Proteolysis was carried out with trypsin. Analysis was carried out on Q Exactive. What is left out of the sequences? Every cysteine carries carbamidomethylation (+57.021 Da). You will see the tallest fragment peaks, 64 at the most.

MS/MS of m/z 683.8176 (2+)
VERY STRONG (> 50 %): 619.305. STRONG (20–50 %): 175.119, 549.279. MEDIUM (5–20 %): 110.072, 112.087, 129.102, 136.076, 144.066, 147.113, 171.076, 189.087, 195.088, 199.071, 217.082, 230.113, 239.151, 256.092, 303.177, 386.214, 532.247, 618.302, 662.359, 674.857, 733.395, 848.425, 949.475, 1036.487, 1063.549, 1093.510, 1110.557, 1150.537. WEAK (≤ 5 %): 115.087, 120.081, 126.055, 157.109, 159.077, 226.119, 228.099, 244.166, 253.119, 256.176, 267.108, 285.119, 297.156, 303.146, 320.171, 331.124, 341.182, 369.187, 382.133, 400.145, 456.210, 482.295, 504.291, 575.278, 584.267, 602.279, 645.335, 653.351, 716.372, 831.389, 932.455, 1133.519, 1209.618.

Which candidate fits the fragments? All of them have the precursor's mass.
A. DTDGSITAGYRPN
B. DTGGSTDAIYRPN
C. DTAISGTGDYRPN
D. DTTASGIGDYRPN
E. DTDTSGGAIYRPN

Answer: B

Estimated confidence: 99%
Peak assignments:
y2: 230.113
y3: 386.214
y4: 549.279
y5: 662.359
y6: 733.395
y7: 848.425
y8: 949.475
y9: 1036.487
y10: 1093.510
y11: 1150.537
b2: 217.082
b4: 331.124
y3-NH3: 369.187
y4-NH3: 532.247
y5-NH3: 645.335
y6-NH3: 716.372
y7-NH3: 831.389
y8-NH3: 932.455
y11-NH3: 1133.519
b2-H2O: 199.071
b3-H2O: 256.092
b5-H2O: 400.145
a2: 189.087
internal-AIYR: 504.291
imm. R-NH3: 112.087
imm. Y: 136.076